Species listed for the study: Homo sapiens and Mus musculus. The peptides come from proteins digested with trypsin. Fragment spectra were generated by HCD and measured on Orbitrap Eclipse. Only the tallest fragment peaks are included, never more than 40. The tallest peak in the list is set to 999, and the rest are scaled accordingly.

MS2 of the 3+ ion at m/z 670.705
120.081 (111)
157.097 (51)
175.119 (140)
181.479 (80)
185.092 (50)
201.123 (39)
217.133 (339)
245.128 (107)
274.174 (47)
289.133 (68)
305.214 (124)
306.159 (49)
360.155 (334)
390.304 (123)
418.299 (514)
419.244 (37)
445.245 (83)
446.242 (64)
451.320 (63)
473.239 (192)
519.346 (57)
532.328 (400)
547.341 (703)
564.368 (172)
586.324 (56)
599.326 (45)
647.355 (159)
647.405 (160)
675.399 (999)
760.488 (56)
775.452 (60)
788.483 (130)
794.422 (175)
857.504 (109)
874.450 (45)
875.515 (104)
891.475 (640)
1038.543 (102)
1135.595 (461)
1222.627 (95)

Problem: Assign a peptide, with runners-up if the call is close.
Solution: [TMTpro]-LEQISPFPFDLIMR
Certainty: 0.99

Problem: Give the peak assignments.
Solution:
b3	675.399
b2	547.341
y7	891.475
b1	418.299
y9	1135.595
y4	532.328
int PF-CO	217.133
int PFD	360.155
int PFDL	473.239
y6	794.422
a3	647.405
y5	647.355
y1	175.119
b4	788.483
tag ion	305.214
a1	390.304
imm. F	120.081
b5-H2O	857.504
int PF	245.128
b5	875.515
y8	1038.543
y10	1222.627
int ISPF	445.245
y2-NH3	289.133
y7^2	446.242
a2	519.346
int PFDLI	586.324
a4	760.488
int SP-CO	157.097
int SP	185.092
y2	306.159
y7-NH3	874.450
int IS	201.123
y3	419.244

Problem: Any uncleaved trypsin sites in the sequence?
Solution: None present.

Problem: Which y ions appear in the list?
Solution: y1, y2, y3, y4, y5, y6, y7, y8, y9 and y10.